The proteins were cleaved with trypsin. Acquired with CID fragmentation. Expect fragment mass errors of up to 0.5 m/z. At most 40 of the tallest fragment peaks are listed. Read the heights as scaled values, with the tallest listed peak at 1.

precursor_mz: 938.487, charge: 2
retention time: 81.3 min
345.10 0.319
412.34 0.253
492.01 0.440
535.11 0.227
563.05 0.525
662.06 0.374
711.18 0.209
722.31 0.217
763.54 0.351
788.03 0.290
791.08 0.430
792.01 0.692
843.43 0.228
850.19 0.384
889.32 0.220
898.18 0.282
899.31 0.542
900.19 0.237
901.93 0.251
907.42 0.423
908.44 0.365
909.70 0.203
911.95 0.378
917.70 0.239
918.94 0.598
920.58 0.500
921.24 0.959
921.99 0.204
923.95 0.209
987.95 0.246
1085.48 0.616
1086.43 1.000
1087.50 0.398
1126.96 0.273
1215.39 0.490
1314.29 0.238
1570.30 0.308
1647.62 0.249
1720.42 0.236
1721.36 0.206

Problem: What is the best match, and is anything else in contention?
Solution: (+229.16)-DFAVEPAENVSEALR (99%)

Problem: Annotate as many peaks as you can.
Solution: {"b1": 345.10, "b2": 492.01, "a3": 535.11, "b3": 563.05, "b4": 662.06, "y7": 788.03, "b5": 791.08, "y10": 1085.48}

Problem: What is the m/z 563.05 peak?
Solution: m/z 563.05 = b3; the first 3 residues (DFA), charge 1+.

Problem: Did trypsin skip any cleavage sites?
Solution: No, none.

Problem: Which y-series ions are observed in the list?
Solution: y7 and y10.

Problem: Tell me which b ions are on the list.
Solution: b1, b2, b3, b4 and b5.